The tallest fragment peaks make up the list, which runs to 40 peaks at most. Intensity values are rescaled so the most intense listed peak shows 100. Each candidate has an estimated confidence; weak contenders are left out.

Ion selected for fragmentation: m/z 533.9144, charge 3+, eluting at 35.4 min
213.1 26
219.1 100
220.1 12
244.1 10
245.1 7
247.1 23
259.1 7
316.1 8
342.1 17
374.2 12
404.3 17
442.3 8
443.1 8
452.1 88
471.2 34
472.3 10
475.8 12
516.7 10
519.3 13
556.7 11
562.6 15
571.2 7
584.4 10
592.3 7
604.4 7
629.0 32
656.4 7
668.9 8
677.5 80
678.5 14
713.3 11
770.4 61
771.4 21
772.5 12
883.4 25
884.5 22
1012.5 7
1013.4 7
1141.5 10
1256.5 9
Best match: FVPDEEIGGHDGAEK, 99%
PTMs: none
Theoretical neutral mass: 1598.7213 Da
Precursor mass error: +0.1 ppm
Intensity explained: 66%
Precursor neutral mass: 1598.721 Da
Peptide ends: one end was not made by the enzyme
Residues the ladder does not order: F1-V2, G12-K15
Interpreted peaks: a2 at 219.1, y13(3+) at 452.1, y13(2+) at 677.5, y8 at 770.4, y12(2+) at 629.0, y9 at 883.4, b2 at 247.1, y8 13C at 771.4, y4 at 404.3, y5 at 519.3, y7 at 713.3, y11 at 1141.5, y12 at 1256.5, y9(2+) at 442.3, y10 at 1012.5, y11(2+) at 571.2, y6 at 656.4, y2-NH3 at 259.1

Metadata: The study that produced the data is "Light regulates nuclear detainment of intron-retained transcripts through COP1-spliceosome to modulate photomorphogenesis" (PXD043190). The biological material was derived from Arabidopsis thaliana. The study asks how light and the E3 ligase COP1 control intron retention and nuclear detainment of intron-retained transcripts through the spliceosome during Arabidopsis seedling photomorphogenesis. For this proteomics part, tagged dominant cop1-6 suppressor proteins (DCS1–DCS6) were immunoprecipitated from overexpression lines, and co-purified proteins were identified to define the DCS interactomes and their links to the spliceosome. Sample details: genotype: DCS5 overexpression (YFP tag); treatment: immunoprecipitation bait DCS5 (YFP tag). Proteins were digested with trypsin. Instrument and fragmentation method: Orbitrap Fusion, HCD. Fragment masses are of low resolution, good to about 0.5 m/z.